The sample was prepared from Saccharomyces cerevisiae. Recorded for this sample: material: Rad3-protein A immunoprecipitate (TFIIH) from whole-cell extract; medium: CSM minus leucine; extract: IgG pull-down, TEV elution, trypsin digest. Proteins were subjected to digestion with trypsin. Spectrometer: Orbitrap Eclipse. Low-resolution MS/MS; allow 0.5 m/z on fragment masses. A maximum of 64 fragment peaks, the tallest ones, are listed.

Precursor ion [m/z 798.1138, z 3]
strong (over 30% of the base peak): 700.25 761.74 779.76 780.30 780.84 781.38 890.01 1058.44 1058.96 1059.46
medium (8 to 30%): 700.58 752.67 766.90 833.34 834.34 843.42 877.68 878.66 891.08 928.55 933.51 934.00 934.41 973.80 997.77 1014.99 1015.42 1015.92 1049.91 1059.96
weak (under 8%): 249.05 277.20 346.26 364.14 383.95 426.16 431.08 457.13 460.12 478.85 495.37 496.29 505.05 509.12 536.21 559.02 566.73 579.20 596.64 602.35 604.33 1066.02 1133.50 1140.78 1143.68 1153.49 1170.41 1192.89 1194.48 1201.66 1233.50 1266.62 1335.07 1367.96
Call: IYSYSNSPLQIAVLSLFVHLK
Certainty: very strong, 99%
Modified residues: none
Elemental formula: C114H178N26O30
Matched intensity: 26%
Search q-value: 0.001
Protein: General transcription and DNA repair factor IIH subunit TFB2 (TFB2, Q02939)
Organism: Saccharomyces cerevisiae
Neutral mass: 2391.320 Da
Order not fixed by the main ion series: I1-Y2, S7-L9, A12-V13, S15-F17, V18-K21
Interpreted peaks: y4 496.29, y7 843.42, y8++ 478.85, y12 1367.96, y15++ 833.34, y16++ 890.01, y17++ 933.51, y18++ 1015.42, y19++ 1058.96, b2 277.20, b3 364.14, b10 1153.49, b11 1266.62, b3-H2O 346.26, y19-H2O+++ or a6 700.25, b14-H2O++ or b14-NH3++ 766.90, y19-H2O++ or y19-NH3++ 1049.91